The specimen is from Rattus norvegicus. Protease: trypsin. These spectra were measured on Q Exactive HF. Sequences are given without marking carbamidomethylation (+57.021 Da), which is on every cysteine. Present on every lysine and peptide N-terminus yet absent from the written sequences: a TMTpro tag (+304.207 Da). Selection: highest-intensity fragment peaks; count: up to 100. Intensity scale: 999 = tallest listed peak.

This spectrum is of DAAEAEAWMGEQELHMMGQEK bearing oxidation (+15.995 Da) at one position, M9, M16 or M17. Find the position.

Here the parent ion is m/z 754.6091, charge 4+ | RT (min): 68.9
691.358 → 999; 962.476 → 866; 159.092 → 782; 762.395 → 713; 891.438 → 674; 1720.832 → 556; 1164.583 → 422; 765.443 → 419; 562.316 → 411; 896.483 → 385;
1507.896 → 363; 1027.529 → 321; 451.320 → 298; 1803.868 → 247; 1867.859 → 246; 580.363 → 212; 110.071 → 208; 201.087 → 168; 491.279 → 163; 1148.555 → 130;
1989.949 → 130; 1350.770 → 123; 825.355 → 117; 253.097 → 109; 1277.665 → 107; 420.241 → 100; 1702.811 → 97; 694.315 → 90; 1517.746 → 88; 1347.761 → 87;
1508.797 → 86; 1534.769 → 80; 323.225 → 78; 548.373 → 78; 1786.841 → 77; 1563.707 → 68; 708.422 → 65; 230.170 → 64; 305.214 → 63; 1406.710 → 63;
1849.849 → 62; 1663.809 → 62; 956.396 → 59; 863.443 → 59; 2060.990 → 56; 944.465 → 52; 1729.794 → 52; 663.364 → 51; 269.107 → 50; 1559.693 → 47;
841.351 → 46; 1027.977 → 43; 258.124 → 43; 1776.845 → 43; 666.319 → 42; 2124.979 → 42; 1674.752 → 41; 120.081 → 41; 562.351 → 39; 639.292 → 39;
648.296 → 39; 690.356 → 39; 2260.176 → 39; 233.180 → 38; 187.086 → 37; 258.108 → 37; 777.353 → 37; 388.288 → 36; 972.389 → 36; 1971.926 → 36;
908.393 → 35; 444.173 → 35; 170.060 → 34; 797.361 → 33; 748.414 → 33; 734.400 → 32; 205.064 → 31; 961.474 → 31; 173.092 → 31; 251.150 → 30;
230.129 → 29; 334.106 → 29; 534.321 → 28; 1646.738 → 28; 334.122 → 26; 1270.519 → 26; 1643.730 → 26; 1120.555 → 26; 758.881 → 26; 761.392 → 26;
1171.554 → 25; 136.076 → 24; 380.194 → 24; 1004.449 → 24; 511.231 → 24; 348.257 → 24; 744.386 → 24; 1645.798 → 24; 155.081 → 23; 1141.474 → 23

When tested against y6 at 1027.529, y7 at 1164.583 and y12 at 1720.832, the placement at M9 holds and the placement at M16 does not. y5 at 896.483, y7 at 1164.583 and y12 at 1720.832 can be explained by M9 but not by M17. The peptide is DAAEAEAWM(+15.99)GEQELHMMGQEK; the site is M9.

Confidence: almost certain, 99%
Peaks accounted for: 110.07: H immonium, 159.09: W immonium, 173.09: AE-CO internal, 201.09: AE internal, 205.06: M(+15.99)G internal, 230.13: AW-CO internal, 251.15: LH internal, 258.11: EQ internal, 258.12: AW internal, 269.11: HM internal, 305.21: intact tag, 334.11: M(+15.99)GE internal, 334.12: WM(+15.99) internal, 380.19: ELH internal, 420.24: b1, 444.17: GEQE internal, 451.32: y1, 491.28: b2, 511.23: ELHM internal, 534.32: a3, 562.32: b3, 562.35: y2-H2O, 580.36: y2, 663.36: a4, 691.36: b4, 708.42: y3, 734.40: a5, 744.39: b5-H2O, 748.41: y4-NH3, 758.88: y10-H2O²⁺, 762.40: b5, 765.44: y4, 863.44: a6, 891.44: b6, 896.48: y5, 944.47: b7-H2O, 962.48: b7, 1027.53: y6, 1120.56: a8, 1148.56: b8, 1164.58: y7, 1277.67: y8, 1406.71: y9, 1517.75: y10-NH3, 1534.77: y10, 1645.80: y11-H2O, 1663.81: y11, 1674.75: b13-CH4SO, 1702.81: y12-H2O, 1720.83: y12, 1803.87: y13-CH4SO, 1849.85: y13-H2O, 1867.86: y13, 1989.95: y14-CH4SO, 2060.99: y15-CH4SO, 2124.98: y15